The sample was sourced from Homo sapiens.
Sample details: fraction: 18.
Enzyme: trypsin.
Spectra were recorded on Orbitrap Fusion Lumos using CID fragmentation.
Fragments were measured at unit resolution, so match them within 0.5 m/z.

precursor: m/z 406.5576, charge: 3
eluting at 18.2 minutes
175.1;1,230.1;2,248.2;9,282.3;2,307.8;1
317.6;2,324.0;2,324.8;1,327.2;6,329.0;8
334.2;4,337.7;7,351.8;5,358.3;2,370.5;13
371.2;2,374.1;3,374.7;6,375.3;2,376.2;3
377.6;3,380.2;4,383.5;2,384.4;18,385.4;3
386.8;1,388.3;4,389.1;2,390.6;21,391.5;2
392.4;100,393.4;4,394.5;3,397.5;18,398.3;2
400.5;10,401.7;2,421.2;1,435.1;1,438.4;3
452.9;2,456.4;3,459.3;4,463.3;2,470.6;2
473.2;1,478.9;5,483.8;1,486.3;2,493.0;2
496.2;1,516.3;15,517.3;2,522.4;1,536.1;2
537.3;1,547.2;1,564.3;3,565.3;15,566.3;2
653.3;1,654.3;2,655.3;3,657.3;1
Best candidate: [TMT6plex]-STFHGGQVR, 0.98
Chemical formula: C50[13C]4H85N16[15N]O15
Theoretical neutral mass: 1216.6516 Da
Cleavages seen: 3 of 8
Identified fragments: y4 = 459.3, y4(2+) = 230.1, y5 = 516.3, y6(2+) = 327.2, b3 = 565.3, b4(2+) = 351.8, y7-17(2+) = 392.4, y5 M+1 = 517.3, b3 M+1 = 566.3